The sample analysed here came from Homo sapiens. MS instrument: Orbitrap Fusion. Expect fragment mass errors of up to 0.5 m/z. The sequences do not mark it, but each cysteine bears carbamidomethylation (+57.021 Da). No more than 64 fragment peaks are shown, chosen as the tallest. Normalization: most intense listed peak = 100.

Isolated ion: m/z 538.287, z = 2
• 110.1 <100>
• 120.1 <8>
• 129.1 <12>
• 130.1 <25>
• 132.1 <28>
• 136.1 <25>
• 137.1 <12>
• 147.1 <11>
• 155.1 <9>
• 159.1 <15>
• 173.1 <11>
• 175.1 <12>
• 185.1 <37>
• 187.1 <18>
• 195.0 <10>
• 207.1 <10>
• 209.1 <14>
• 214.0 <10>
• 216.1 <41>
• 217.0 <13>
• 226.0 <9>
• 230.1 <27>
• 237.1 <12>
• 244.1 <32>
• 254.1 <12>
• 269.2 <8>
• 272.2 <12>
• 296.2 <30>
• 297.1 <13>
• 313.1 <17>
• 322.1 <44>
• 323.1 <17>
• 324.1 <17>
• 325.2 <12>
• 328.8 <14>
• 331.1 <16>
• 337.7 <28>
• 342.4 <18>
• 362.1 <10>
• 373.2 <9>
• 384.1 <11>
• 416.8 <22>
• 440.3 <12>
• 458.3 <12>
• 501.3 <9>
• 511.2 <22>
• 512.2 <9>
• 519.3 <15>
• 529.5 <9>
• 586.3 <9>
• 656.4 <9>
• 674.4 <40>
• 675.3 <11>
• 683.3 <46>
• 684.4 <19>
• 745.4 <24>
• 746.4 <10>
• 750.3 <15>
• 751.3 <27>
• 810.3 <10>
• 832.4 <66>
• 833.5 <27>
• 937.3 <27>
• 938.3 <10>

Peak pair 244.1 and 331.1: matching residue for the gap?
The spacing of 87.0 matches serine (S), whose residue mass is 87.0.

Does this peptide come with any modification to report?
Modified: yes (a heavy SILAC label on R10).

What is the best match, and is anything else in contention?
1. GWSAHPGVVR(+10) (99%)

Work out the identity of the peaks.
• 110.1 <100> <Imm-H>
• 120.1 <8> <unknown>
• 129.1 <12> <unknown>
• 130.1 <25> <unknown>
• 132.1 <28> <unknown>
• 136.1 <25> <unknown>
• 137.1 <12> <unknown>
• 147.1 <11> <unknown>
• 155.1 <9> <unknown>
• 159.1 <15> <Imm-W>
• 173.1 <11> <unknown>
• 175.1 <12> <unknown>
• 185.1 <37> <y(1)>
• 187.1 <18> <unknown>
• 195.0 <10> <unknown>
• 207.1 <10> <unknown>
• 209.1 <14> <unknown>
• 214.0 <10> <unknown>
• 216.1 <41> <a(2)>
• 217.0 <13> <unknown>
• 226.0 <9> <b(2)-H2O>
• 230.1 <27> <unknown>
• 237.1 <12> <unknown>
• 244.1 <32> <b(2)>
• 254.1 <12> <unknown>
• 269.2 <8> <y(5) 2+>
• 272.2 <12> <unknown>
• 296.2 <30> <unknown>
• 297.1 <13> <unknown>
• 313.1 <17> <b(3)-H2O>
• 322.1 <44> <unknown>
• 323.1 <17> <unknown>
• 324.1 <17> <unknown>
• 325.2 <12> <unknown>
• 328.8 <14> <unknown>
• 331.1 <16> <b(3)>
• 337.7 <28> <y(6) 2+>
• 342.4 <18> <unknown>
• 362.1 <10> <unknown>
• 373.2 <9> <y(7) 2+>
• 384.1 <11> <b(4)-H2O>
• 416.8 <22> <y(8) 2+>
• 440.3 <12> <y(4)>
• 458.3 <12> <unknown>
• 501.3 <9> <unknown>
• 511.2 <22> <unknown>
• 512.2 <9> <unknown>
• 519.3 <15> <unknown>
• 529.5 <9> <parent-H2O 2+>
• 586.3 <9> <unknown>
• 656.4 <9> <unknown>
• 674.4 <40> <y(6)>
• 675.3 <11> <y(6) M+1>
• 683.3 <46> <unknown>
• 684.4 <19> <unknown>
• 745.4 <24> <y(7)>
• 746.4 <10> <y(7) M+1>
• 750.3 <15> <unknown>
• 751.3 <27> <unknown>
• 810.3 <10> <unknown>
• 832.4 <66> <y(8)>
• 833.5 <27> <y(8) M+1>
• 937.3 <27> <unknown>
• 938.3 <10> <unknown>

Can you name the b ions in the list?
b2 and b3.

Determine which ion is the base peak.
Peak m/z 110.1 -> Imm-H: the immonium ion of histidine.

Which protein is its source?
Aldehyde dehydrogenase family 16 member A1 (ALDH16A1, Q8IZ83), residues 92 to 101.

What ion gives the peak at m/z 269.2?
The peak at m/z 269.2 is the ion y(5) 2+, which here means the last 5 residues (PGVVR), charge 2+.